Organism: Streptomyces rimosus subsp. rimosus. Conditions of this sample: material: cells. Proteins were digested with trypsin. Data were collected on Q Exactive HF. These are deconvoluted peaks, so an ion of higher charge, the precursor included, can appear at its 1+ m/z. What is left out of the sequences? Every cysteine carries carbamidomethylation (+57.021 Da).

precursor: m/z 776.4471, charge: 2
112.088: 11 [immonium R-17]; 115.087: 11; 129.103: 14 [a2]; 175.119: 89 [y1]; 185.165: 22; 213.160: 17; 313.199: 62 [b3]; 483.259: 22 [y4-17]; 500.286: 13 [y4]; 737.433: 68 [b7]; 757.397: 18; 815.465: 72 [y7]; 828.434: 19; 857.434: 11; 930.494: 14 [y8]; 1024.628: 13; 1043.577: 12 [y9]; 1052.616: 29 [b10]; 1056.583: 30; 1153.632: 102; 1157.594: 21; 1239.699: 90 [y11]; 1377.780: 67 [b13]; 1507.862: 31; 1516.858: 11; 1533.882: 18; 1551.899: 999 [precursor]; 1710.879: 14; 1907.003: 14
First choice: GVRPVIDTTLPLDR
Match confidence: 0.90
Competing matches: none found
Modifications: none | Chemical formula: C68H118N20O21 | Calculated monoisotopic mass: 1550.8780 Da | Intensity explained: 82% | Cleavages seen: 6 of 13 | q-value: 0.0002 | Measured neutral mass: 1550.880 Da